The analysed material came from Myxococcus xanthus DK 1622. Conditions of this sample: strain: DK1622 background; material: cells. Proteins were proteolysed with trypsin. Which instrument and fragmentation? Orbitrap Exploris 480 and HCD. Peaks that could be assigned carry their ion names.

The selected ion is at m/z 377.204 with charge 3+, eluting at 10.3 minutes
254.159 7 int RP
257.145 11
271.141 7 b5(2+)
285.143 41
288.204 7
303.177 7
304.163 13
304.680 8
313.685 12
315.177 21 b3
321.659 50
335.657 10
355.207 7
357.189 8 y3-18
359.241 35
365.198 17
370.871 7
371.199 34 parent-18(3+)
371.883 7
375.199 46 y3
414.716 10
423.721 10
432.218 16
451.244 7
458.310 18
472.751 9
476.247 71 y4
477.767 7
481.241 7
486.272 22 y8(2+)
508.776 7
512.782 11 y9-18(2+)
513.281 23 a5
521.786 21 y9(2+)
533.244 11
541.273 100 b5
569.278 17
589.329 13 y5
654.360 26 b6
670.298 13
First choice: SARPELTEAR
Estimated confidence: firm
Modifications: none
Molecular formula: C46H80N16O17
Theoretical neutral mass: 1128.5887 Da
Share of listed intensity explained: 53%
Bonds covered: 6 of 9
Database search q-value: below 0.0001
Order not fixed by the main ion series: P4-E5, E8-R10